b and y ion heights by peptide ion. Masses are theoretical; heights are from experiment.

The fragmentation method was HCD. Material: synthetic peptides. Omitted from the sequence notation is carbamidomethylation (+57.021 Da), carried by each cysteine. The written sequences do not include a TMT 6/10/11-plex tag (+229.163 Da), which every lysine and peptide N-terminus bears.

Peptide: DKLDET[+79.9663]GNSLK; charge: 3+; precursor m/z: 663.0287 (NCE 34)
ion at 345.20, 12 b1 / ion at 351.73, 7 b2++ / ion at 376.28, 29 y1 / ion at 408.27, 6 b3++ / ion at 465.79, 100 b4++ / ion at 489.36, 12 y2 /
ion at 530.31, 19 b5++ / ion at 576.39, 13 y3 / ion at 620.81, 2 b6++ / ion at 690.43, 5 y4 / ion at 706.35, 2 b8++ / ion at 747.46, 31 y5 /
ion at 821.94, 5 y10++ / ion at 930.57, 4 b4

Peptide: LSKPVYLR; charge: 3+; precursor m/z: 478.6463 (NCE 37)
ion at 175.12, 89 y1 / ion at 288.20, 4 y2 / ion at 324.20, 2 y5++ / ion at 343.25, 14 b1 / ion at 394.28, 59 b3++ / ion at 430.29, 7 b2 /
ion at 442.80, 4 b4++ / ion at 451.27, 7 y3 / ion at 492.34, 100 b5++ / ion at 502.83, 8 y6++ / ion at 546.34, 36 y7++ / ion at 550.33, 2 y4 /
ion at 573.87, 81 b6++ / ion at 630.41, 37 b7++ / ion at 647.39, 29 y5 / ion at 787.54, 2 b3 / ion at 1091.68, 3 y7

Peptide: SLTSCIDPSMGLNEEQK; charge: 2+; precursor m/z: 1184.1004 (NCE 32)
ion at 317.20, 24 b1 / ion at 376.28, 28 y1 / ion at 430.29, 20 b2 / ion at 504.33, 20 y2 / ion at 531.33, 18 b3 / ion at 618.37, 13 b4 /
ion at 633.38, 14 y3 / ion at 681.35, 1 y10++ / ion at 762.42, 8 y4 / ion at 778.40, 26 b5 / ion at 876.46, 15 y5 / ion at 891.48, 14 b6 /
ion at 989.55, 6 y6 / ion at 1006.51, 100 b7 / ion at 1046.57, 18 y7 / ion at 1177.61, 9 y8 / ion at 1190.59, 6 b9 / ion at 1264.64, 7 y9 /
ion at 1321.63, 4 b10 / ion at 1361.69, 78 y10 / ion at 1378.65, 4 b11 / ion at 1476.72, 10 y11 / ion at 1491.74, 2 b12 / ion at 1589.80, 3 y12 /
ion at 1605.78, 1 b13 / ion at 1734.82, 1 b14 / ion at 1836.87, 2 y14 / ion at 1863.87, 1 b15 / ion at 1937.91, 1 y15

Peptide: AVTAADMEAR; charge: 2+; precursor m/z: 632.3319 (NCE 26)
ion at 175.12, 26 y1 / ion at 246.16, 76 y2 / ion at 301.21, 23 b1 / ion at 400.28, 22 b2 / ion at 501.32, 10 b3 / ion at 506.24, 92 y4 /
ion at 572.36, 6 b4 / ion at 621.27, 5 y5 / ion at 643.40, 10 b5 / ion at 692.30, 3 y6 / ion at 758.42, 100 b6 / ion at 763.34, 8 y7 /
ion at 864.39, 22 y8 / ion at 889.47, 12 b7 / ion at 963.46, 20 y9 / ion at 1018.51, 65 b8 / ion at 1089.54, 16 b9

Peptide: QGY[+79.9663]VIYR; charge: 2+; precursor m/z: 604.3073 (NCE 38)
ion at 175.12, 100 y1 / ion at 338.18, 43 y2 / ion at 358.23, 30 b1 / ion at 415.25, 14 b2 / ion at 451.27, 9 y3 / ion at 550.33, 6 y4 /
ion at 658.28, 44 b3 / ion at 757.35, 77 b4 / ion at 793.36, 5 y5 / ion at 850.39, 32 y6 / ion at 870.43, 60 b5 / ion at 1033.50, 27 b6

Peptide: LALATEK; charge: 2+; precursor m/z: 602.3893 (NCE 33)
ion at 343.25, 100 b1 / ion at 376.28, 84 y1 / ion at 414.29, 90 b2 / ion at 505.32, 28 y2 / ion at 527.38, 71 b3 / ion at 598.41, 46 b4 /
ion at 606.37, 65 y3 / ion at 677.40, 76 y4 / ion at 699.46, 16 b5 / ion at 790.49, 54 y5 / ion at 828.50, 21 b6 / ion at 861.52, 84 y6

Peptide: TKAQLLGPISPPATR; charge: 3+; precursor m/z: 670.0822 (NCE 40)
ion at 175.12, 20 y1 / ion at 271.16, 2 y5++ / ion at 276.17, 3 y2 / ion at 331.22, 5 b1 / ion at 344.74, 7 b2++ / ion at 380.26, 13 b3++ /
ion at 419.74, 1 y8++ / ion at 444.29, 100 b4++ / ion at 500.83, 53 b5++ / ion at 541.31, 34 y5 / ion at 557.37, 27 b6++ / ion at 585.88, 42 b7++ /
ion at 628.34, 29 y6 / ion at 634.41, 2 b8++ / ion at 688.48, 3 b2 / ion at 690.95, 7 b9++ / ion at 734.47, 7 b10++ / ion at 741.43, 8 y7 /
ion at 759.51, 5 b3 / ion at 838.48, 23 y8 / ion at 887.57, 16 b4 / ion at 895.50, 52 y9 / ion at 917.56, 2 b14++ / ion at 1000.66, 9 b5 /
ion at 1008.58, 24 y10 / ion at 1113.74, 6 b6 / ion at 1121.67, 9 y11 / ion at 1170.76, 8 b7 / ion at 1249.73, 3 y12 / ion at 1320.76, 4 y13